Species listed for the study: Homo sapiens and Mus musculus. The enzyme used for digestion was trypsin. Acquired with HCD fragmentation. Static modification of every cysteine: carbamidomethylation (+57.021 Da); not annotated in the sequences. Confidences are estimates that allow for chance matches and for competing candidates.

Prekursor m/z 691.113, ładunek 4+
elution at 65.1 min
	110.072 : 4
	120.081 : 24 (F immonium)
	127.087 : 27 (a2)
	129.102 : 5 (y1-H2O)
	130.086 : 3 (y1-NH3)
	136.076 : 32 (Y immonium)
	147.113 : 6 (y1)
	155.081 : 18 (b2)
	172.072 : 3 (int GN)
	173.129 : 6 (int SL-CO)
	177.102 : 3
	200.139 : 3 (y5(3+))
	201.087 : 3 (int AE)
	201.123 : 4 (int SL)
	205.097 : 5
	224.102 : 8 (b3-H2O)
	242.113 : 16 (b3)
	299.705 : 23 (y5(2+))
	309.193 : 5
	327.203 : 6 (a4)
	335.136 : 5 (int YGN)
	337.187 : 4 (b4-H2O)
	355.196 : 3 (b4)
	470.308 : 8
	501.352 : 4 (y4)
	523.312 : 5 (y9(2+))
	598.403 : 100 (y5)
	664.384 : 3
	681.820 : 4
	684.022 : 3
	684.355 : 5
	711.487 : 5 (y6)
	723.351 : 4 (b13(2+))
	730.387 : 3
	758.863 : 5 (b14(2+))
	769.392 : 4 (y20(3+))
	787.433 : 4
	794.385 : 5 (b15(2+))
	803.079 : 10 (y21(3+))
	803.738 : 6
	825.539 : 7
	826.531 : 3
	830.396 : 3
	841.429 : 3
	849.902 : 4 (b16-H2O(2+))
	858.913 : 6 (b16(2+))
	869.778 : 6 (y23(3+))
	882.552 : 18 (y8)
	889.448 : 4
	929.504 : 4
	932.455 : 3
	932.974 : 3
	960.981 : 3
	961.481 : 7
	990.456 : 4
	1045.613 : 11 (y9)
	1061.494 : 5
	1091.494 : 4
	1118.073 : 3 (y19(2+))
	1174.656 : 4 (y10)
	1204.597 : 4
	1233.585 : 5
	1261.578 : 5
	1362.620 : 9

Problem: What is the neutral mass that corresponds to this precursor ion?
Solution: 2760.423 Da, which is the difference m/z − 1.00728 multiplied by 4.

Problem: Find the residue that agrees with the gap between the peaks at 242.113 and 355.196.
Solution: Taking the difference yields 113.083, in agreement with leucine or isoleucine (L/I), residue mass 113.084.

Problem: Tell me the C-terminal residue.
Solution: K, that is, lysine.

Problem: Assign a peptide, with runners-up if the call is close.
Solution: GPSLTAEEERFLDAAEYGNIPVVRK
Confidence in the match: 90%